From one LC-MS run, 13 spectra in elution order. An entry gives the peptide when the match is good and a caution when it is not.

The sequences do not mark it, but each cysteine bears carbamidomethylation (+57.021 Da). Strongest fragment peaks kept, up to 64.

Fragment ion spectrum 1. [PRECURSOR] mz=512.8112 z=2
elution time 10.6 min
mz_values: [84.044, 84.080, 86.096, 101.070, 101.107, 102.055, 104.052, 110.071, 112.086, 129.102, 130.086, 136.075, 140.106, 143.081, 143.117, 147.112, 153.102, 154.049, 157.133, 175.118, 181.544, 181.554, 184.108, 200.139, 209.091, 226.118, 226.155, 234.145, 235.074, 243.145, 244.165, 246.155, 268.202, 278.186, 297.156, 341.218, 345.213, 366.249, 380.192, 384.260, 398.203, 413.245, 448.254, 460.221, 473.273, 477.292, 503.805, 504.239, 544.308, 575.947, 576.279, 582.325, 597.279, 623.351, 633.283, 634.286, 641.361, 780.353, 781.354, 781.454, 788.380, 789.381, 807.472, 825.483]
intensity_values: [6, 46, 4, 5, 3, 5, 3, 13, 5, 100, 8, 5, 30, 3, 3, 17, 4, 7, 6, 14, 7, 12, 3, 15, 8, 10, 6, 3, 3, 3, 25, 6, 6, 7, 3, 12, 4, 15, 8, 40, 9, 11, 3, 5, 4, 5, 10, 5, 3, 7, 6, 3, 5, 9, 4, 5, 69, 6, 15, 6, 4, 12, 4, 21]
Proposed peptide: AKK[+56.0262]PAGATPK (prob. 90%)
Ions assigned: 84.080 is Imm-K-NH3, 101.107 is Imm-K, 129.102 is y1-H2O, 130.086 is y1-NH3, 147.112 is y1, 200.139 is b2, 226.118 is int PAG, 226.155 is y2-H2O, 244.165 is y2, 297.156 is int PAGA, 345.213 is y3, 366.249 is b3-H2O, 384.260 is b3, 398.203 is int PAGAT, 413.245 is y8^2+, 473.273 is y5, 477.292 is y9^2+, 503.805 is precursor-H2O^2+, 544.308 is y6, 623.351 is y7-H2O, 641.361 is y7, 781.454 is b8, 807.472 is y8-H2O, 825.483 is y8

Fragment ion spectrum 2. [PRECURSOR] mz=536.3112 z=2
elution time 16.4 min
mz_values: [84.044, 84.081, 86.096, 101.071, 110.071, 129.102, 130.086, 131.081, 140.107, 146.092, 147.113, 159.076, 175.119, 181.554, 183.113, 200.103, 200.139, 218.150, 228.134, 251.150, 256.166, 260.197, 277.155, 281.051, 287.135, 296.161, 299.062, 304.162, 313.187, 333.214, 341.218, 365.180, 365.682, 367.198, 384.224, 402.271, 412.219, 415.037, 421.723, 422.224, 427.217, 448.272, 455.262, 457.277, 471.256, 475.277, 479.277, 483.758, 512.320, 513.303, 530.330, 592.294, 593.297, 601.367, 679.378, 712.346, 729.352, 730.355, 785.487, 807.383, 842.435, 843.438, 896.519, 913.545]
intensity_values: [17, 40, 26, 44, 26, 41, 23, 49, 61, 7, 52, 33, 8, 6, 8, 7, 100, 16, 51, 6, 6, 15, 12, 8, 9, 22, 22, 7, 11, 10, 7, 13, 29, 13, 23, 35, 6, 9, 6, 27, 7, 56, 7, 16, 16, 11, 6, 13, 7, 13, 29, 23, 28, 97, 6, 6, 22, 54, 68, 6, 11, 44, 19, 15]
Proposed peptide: SAQK[+56.0262]AQK[+56.0262]AK (prob. 90%)
Ions assigned: 84.044 is Imm-Q-NH3, 84.081 is Imm-K-NH3, 101.071 is Imm-Q, 129.102 is y1-H2O, 130.086 is y1-NH3, 131.081 is a2, 147.113 is y1, 159.076 is b2, 200.139 is y2-H2O, 218.150 is y2, 287.135 is b3, 384.224 is int AQK[+56.0262], 402.271 is y3, 455.262 is int AQK[+56.0262]A, 457.277 is y7^2+, 471.256 is b4, 512.320 is y4-H2O, 513.303 is y4-NH3, 530.330 is y4, 601.367 is y5, 785.487 is y6, 896.519 is y7-NH3, 913.545 is y7

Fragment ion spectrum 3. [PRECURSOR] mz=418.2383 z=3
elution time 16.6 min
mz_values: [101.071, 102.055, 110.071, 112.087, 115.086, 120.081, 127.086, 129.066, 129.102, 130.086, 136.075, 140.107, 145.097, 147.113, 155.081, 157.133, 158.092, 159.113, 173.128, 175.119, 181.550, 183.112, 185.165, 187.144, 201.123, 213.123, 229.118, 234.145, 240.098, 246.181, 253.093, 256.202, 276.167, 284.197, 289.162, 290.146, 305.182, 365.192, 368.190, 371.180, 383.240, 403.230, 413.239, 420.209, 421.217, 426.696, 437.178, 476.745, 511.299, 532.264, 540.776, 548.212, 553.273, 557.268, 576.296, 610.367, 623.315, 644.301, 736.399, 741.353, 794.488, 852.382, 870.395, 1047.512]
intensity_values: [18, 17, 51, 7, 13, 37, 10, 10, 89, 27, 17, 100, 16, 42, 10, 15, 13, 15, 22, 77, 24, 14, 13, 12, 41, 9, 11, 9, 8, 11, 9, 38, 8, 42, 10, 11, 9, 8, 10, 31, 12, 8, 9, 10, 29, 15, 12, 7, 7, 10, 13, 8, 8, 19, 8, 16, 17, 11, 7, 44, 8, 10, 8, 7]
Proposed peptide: VSGGGTK[+56.0262]VQHVK (prob. 75%)
Ions assigned: 101.071 is Imm-Q, 110.071 is Imm-H, 129.102 is y1-H2O, 130.086 is y1-NH3, 147.113 is y1, 159.113 is a2, 246.181 is y2, 383.240 is y3, 511.299 is y4, 610.367 is y5, 794.488 is y6

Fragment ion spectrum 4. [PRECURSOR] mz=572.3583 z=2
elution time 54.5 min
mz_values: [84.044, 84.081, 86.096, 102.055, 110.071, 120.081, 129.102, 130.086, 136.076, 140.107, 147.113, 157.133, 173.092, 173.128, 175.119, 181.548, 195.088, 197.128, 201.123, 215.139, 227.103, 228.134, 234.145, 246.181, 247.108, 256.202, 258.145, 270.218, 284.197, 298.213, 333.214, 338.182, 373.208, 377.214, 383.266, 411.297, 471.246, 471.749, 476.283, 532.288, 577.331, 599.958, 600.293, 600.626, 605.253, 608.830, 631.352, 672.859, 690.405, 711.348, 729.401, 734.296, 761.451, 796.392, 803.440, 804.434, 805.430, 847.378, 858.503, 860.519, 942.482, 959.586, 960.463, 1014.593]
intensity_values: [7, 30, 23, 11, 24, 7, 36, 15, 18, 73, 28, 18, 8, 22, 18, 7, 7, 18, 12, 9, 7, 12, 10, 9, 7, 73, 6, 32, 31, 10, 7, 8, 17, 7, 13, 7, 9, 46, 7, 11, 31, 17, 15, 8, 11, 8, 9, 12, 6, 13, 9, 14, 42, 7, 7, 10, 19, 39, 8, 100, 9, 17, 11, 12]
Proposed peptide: K[+56.0262]VVK[+56.0262]TVTTR (prob. 90%)
Ions assigned: 157.133 is a1, 175.119 is y1, 256.202 is a2, 284.197 is b2, 377.214 is y3, 383.266 is b3, 476.283 is y4, 577.331 is y5, 761.451 is y6, 860.519 is y7, 959.586 is y8

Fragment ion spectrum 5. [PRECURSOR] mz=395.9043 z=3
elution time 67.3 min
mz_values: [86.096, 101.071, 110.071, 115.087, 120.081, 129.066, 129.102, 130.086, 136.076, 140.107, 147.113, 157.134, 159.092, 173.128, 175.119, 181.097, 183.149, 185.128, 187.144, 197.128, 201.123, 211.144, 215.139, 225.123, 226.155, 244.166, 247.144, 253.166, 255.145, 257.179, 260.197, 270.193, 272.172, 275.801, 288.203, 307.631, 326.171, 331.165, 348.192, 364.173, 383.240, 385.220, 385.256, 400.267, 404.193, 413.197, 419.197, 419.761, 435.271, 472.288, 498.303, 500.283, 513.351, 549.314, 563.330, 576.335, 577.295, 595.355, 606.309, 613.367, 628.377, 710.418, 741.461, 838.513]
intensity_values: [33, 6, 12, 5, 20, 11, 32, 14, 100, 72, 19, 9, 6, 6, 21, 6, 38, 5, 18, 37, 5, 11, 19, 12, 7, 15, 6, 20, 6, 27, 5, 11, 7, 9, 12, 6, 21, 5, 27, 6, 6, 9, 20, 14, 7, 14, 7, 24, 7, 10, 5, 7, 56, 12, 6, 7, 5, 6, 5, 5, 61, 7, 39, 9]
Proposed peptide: YK[+56.0262]PLDLRPK (prob. 90%)
Ions assigned: 86.096 is Imm-L/I, 129.102 is y1-H2O, 130.086 is y1-NH3, 136.076 is Imm-Y, 147.113 is y1, 183.149 is int PL-CO, 211.144 is int PL, 226.155 is y2-H2O, 244.166 is y2, 257.179 is y4^2+, 270.193 is int LR, 326.171 is int PLD, 331.165 is b2-NH3, 348.192 is b2, 383.240 is y3-NH3, 385.220 is int DLR, 400.267 is y3, 419.761 is y7^2+, 498.303 is int LDLR, 513.351 is y4, 595.355 is int PLDLR, 628.377 is y5, 741.461 is y6, 838.513 is y7

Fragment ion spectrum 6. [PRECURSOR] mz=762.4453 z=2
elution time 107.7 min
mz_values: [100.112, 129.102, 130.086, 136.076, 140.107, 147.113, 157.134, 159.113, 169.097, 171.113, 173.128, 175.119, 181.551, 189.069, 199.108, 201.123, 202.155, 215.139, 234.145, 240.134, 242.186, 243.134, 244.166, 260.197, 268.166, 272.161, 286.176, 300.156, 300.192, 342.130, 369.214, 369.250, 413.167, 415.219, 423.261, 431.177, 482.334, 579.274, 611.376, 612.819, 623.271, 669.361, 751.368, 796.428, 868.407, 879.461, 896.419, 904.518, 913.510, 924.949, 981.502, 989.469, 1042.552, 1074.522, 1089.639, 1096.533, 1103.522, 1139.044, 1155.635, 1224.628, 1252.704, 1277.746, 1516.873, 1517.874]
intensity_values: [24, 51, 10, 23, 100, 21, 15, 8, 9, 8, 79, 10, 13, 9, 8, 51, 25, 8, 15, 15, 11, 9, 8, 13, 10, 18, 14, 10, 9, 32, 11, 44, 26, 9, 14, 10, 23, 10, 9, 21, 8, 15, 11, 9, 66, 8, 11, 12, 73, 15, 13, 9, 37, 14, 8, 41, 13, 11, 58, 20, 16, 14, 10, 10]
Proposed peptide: K[+56.0262]K[+56.0262]IEPEAVLQTR (prob. 35%)
Ions assigned: 157.134 is a1, 175.119 is y1, 300.156 is int EAV, 369.250 is b2, 482.334 is b3, 611.376 is b4, 913.510 is y8, 1042.552 is y9, 1155.635 is y10

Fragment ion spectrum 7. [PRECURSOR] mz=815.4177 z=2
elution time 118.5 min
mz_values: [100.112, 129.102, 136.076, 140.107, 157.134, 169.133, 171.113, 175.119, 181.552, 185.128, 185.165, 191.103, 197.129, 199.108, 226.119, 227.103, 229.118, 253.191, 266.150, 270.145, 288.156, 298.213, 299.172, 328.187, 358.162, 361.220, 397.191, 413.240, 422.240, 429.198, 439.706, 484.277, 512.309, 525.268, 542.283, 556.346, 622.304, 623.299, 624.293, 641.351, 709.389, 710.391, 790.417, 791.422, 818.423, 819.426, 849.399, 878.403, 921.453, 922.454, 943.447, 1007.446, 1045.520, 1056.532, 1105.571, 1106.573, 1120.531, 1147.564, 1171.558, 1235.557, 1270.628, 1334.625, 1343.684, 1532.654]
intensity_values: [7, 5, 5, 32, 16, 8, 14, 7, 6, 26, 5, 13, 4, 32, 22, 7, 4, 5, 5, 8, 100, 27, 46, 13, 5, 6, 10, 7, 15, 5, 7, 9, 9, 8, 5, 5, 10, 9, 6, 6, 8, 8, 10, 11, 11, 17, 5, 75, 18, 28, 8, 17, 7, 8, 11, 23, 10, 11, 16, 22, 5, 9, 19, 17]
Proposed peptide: GGK[+56.0262]PEPPAMPQPVPTA (prob. 90%)
Ions assigned: 191.103 is y2, 266.150 is int PPA, 270.145 is y3-H2O, 288.156 is y3, 299.172 is b3, 397.191 is int PPAM, 422.240 is int PQPV, 484.277 is y5, 525.268 is b5, 622.304 is int PPAMPQ, 709.389 is y7, 790.417 is b8, 921.453 is b9, 1105.571 is y11

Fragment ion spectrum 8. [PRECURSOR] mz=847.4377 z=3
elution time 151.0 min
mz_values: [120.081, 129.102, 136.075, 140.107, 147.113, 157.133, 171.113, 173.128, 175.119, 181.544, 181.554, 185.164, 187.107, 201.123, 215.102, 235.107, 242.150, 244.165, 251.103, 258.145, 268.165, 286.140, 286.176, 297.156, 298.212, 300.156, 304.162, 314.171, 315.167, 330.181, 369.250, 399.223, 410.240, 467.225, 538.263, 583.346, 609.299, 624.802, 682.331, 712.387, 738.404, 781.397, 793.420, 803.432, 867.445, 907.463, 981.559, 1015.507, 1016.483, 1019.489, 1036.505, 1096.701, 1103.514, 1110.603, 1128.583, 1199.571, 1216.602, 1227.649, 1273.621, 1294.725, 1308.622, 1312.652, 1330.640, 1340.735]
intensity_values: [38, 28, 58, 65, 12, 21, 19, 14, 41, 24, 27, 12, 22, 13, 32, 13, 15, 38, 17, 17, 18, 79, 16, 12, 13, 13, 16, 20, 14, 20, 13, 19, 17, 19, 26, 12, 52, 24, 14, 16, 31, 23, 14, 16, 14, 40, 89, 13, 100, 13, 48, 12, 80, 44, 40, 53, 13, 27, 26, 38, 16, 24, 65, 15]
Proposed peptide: FSLVPHNYGLVLYENK[+56.0262]AAYER isolated at M+1 (prob. 90%)
Ions assigned: 120.081 is Imm-F, 136.075 is Imm-Y, 175.119 is y1, 235.107 is b2, 304.162 is y2, 330.181 is b3-H2O, 467.225 is y3, 538.263 is y4, 609.299 is y5, 682.331 is int PHNYGL, 793.420 is y6, 907.463 is y7, 1015.507 is b9, 1036.505 is y8, 1128.583 is b10, 1199.571 is y9, 1227.649 is b11, 1312.652 is y10, 1340.735 is b12

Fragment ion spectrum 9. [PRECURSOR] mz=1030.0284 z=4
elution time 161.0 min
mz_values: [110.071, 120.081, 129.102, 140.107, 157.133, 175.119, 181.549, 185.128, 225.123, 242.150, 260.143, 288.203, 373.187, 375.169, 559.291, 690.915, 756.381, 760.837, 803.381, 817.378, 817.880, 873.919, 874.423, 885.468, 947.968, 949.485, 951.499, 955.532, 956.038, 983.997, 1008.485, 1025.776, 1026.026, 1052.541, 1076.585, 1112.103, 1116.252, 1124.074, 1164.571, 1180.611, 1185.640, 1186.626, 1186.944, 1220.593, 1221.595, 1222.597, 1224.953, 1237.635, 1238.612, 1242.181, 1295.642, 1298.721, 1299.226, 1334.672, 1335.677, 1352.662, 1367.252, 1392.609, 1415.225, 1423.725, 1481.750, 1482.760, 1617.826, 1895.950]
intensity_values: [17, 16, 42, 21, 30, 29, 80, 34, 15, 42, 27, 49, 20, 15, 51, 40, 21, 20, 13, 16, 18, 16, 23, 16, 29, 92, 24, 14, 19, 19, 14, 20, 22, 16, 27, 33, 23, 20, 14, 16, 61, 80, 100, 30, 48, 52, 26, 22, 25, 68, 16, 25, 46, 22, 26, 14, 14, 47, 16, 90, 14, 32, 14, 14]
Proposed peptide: AIMKDPDDHTVCHLLFANQTEK[+56.0262]DILLRPELEELR isolated at M+1 (prob. 40%)
Ions assigned: 110.071 is Imm-H, 120.081 is Imm-F, 157.133 is a2, 175.119 is y1, 185.128 is b2, 288.203 is y2, 375.169 is int MKD, 559.291 is b5, 690.915 is y11^2+, 760.837 is b13^2+, 817.378 is b14^2+, 817.880 is b14^2+ iso1, 873.919 is b15^2+, 874.423 is b22^3+, 885.468 is y7, 955.532 is y15^2+, 956.038 is y15^2+ iso1, 1076.585 is y17^2+, 1112.103 is y18^2+, 1185.640 is y19^2+, 1224.953 is y30^3+, 1242.181 is y20^2+, 1298.721 is y21^2+, 1299.226 is y21^2+ iso1, 1367.252 is y22^2+

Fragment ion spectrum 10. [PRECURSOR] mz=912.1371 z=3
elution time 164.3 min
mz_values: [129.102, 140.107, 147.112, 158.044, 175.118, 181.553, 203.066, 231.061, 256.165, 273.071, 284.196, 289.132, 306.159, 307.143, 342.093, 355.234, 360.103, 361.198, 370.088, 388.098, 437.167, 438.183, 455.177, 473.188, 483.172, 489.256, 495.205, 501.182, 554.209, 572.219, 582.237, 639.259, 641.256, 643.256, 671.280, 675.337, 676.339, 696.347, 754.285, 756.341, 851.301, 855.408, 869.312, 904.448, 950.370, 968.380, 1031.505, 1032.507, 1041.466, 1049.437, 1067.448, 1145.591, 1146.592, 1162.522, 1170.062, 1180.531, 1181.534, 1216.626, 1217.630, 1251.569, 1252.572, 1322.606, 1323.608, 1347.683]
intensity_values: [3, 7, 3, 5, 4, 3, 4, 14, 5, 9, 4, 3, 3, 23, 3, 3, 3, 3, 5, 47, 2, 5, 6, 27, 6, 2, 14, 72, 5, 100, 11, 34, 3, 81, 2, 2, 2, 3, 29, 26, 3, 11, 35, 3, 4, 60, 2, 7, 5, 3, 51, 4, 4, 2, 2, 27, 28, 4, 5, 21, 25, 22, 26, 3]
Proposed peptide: VAIIGK[+56.0262]IHTPMEYK[+56.0262]GELASYDMR (prob. 25%)
Ions assigned: 175.118 is y1, 284.196 is b3, 289.132 is y2-NH3, 306.159 is y2, 671.280 is y5, 855.408 is y7, 1041.466 is y9

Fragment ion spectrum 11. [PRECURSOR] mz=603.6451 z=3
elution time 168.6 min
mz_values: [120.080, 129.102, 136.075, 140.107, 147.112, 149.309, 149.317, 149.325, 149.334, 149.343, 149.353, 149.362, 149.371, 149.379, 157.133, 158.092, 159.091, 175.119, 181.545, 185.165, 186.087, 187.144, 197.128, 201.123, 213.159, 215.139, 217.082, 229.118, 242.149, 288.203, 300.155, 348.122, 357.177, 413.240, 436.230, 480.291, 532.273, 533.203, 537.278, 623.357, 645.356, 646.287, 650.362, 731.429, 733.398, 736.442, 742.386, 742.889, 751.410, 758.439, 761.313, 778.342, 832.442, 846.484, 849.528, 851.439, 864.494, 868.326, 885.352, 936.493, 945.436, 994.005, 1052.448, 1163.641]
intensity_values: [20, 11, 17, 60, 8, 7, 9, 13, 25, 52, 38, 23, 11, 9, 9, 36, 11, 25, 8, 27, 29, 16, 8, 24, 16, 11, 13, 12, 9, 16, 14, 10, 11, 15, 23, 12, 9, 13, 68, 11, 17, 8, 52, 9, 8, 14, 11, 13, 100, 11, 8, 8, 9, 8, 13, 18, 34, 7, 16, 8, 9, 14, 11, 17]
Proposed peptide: NASEMIDK[+56.0262]LTLTFNR (prob. 90%)
Ions assigned: 120.080 is Imm-F, 158.092 is a2, 175.119 is y1, 186.087 is b2, 348.122 is int SEM, 413.240 is int IDK[+56.0262], 436.230 is y3, 533.203 is b5, 537.278 is y4, 646.287 is b6, 650.362 is y5, 733.398 is y6-H2O, 751.410 is y6, 761.313 is b7, 846.484 is y7-H2O, 864.494 is y7, 945.436 is b8, 1163.641 is y9

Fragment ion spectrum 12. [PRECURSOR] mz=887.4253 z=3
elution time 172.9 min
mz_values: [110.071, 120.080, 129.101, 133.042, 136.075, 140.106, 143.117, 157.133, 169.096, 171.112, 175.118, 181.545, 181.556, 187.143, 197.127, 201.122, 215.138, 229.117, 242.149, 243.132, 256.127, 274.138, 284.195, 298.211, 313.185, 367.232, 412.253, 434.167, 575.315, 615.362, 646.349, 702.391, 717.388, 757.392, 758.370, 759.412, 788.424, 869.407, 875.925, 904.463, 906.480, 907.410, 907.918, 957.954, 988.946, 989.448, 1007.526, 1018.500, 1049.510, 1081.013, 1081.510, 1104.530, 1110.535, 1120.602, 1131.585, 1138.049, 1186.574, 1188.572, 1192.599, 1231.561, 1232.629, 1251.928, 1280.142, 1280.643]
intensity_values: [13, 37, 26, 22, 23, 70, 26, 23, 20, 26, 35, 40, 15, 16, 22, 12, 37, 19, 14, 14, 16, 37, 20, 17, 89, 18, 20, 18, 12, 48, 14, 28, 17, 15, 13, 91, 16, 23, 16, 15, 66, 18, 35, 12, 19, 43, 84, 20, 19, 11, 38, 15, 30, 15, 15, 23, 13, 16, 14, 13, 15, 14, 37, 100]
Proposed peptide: AGK[+56.0262]VYAAATEDMDCLTFGSPVLMR isolated at M+1 (prob. 90%)
Ions assigned: 120.080 is Imm-F, 133.042 is Imm-C(cam), 136.075 is Imm-Y, 175.118 is y1, 187.143 is int LT-CO, 197.127 is int PV, 215.138 is int LT, 242.149 is int GK[+56.0262], 284.195 is int K[+56.0262]V, 313.185 is b3, 412.253 is b4, 575.315 is b5, 615.362 is y5, 646.349 is b6, 702.391 is y6, 717.388 is b7, 759.412 is y7, 788.424 is b8, 906.480 is y8, 1007.526 is y9, 1120.602 is y10, 1280.643 is y11

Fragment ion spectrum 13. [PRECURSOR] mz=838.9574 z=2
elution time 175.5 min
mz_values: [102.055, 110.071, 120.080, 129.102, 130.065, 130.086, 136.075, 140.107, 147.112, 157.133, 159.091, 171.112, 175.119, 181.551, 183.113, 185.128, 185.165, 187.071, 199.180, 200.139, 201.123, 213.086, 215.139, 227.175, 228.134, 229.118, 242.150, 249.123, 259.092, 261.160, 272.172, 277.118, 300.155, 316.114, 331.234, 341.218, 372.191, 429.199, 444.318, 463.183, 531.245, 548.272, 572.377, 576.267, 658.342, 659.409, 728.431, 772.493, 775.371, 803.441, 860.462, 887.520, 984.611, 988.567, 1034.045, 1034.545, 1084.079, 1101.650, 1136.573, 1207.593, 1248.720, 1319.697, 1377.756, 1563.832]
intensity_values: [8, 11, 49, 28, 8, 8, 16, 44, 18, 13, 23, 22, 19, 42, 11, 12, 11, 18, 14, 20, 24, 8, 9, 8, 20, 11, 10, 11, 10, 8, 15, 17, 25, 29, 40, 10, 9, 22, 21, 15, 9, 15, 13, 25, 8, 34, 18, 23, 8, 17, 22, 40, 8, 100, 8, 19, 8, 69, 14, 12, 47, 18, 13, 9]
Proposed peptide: IGEEFLTDLSQLK[+56.0262]K (prob. 90%)
Ions assigned: 102.055 is Imm-E, 120.080 is Imm-F, 129.102 is y1-H2O, 130.086 is y1-NH3, 147.112 is y1, 171.112 is b2, 183.113 is int LS-H2O, 187.071 is int GE, 201.123 is int LS, 215.139 is int LT, 229.118 is int DL, 242.150 is int QL, 249.123 is int EF-CO, 259.092 is int EE, 261.160 is int FL, 277.118 is int EF, 300.155 is b3, 316.114 is int GEE, 331.234 is y2, 429.199 is b4, 444.318 is y3, 463.183 is int GEEF, 548.272 is a5, 572.377 is y4, 576.267 is b5, 659.409 is y5, 772.493 is y6, 887.520 is y7, 988.567 is y8, 1101.650 is y9, 1248.720 is y10, 1377.756 is y11, 1563.832 is y13

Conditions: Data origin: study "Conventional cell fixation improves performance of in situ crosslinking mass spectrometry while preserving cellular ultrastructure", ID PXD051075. Species in the dataset: Escherichia coli and Homo sapiens. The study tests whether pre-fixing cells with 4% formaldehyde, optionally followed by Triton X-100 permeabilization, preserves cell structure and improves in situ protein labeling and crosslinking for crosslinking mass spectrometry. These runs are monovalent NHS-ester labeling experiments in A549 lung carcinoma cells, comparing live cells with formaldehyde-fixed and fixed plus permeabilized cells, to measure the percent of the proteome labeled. Experimental condition: strain: A549; material: cells; treatment: 4% formaldehyde fixation; dose: 1 mM labeling reagent; time: 30 min labeling; medium: Ham's F-12K with 10% FBS. For digestion, trypsin was used. Fragmentation: HCD; instrument: Orbitrap Eclipse.